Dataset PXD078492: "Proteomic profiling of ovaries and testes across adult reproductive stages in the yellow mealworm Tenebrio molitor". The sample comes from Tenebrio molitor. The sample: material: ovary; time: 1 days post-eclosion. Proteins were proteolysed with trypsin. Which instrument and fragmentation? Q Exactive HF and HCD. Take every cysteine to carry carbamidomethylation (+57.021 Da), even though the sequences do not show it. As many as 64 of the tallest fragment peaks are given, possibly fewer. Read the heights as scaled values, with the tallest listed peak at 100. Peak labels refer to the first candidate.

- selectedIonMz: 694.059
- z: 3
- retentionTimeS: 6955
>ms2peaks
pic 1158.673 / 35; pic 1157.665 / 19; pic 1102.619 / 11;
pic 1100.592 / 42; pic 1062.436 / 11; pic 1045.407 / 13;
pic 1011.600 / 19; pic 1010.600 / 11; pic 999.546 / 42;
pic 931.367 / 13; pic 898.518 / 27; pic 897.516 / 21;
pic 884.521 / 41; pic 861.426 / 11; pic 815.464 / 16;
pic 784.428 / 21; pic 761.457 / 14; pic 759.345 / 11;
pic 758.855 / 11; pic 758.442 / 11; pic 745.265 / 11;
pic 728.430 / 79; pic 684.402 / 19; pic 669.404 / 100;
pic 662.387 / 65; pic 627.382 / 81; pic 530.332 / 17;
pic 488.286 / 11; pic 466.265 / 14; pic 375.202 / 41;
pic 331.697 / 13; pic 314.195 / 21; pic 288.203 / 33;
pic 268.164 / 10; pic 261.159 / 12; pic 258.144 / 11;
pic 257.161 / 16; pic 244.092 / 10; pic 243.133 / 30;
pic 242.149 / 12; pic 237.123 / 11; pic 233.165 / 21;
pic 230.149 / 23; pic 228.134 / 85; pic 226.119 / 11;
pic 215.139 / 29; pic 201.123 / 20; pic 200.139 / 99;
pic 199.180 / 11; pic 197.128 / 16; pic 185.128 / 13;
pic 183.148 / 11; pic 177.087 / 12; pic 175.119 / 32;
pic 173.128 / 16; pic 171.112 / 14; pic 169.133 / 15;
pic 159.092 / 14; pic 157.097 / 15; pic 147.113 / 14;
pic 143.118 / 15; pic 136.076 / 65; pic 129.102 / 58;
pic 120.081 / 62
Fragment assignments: 175.119 y1 +R, 288.203 y2 +I, 530.332 y4 +LE, 627.382 y5 +P, 314.195 y5^2, 728.430 y6 +T, 884.521 y8 +GV, 999.546 y9 +D, 243.133 b2 +EL, 466.265 b4-18, 215.139 a2, 258.144 int GVT
Rank 1: ELIQTVNLGLDGVTPLEIR 0.99
PTMs: none | Theoretical neutral mass: 2079.1576 Da | Matched intensity: 25% | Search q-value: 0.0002 | Protein: Uncharacterized protein (GEV33_010743, A0A8J6L5V1) | Position in protein: 450-468 | Organism: Tenebrio molitor | Precursor neutral mass: 2079.155 Da